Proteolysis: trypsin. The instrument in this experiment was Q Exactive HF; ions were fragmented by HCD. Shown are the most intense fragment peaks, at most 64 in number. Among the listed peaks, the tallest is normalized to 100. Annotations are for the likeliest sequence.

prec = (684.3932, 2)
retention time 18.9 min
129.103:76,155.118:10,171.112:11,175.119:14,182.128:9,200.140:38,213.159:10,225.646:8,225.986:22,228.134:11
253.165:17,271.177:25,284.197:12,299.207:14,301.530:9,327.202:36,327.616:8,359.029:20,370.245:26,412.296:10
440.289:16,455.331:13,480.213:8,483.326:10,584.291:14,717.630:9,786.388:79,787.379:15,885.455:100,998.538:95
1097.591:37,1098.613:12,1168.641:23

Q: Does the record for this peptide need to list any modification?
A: No modification to report.

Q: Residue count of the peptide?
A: Length: 13 residues.

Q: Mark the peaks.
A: 175.119 -> y1; 584.291 -> y5; 786.388 -> y7; 885.455 -> y8; 998.538 -> y9; 1168.641 -> y11; 200.140 -> b2; 271.177 -> b3; 370.245 -> b4; 483.326 -> b5; 182.128 -> b2-H2O; 253.165 -> b3-H2O; 171.112 -> internal AV; 213.159 -> internal VI; 284.197 -> internal AVI; 299.207 -> internal KAV

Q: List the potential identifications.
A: {"AKAVIVTTGSQHR": "99%"}

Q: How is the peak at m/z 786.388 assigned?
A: m/z 786.388: y7, the last 7 residues (TTGSQHR), charge 1+.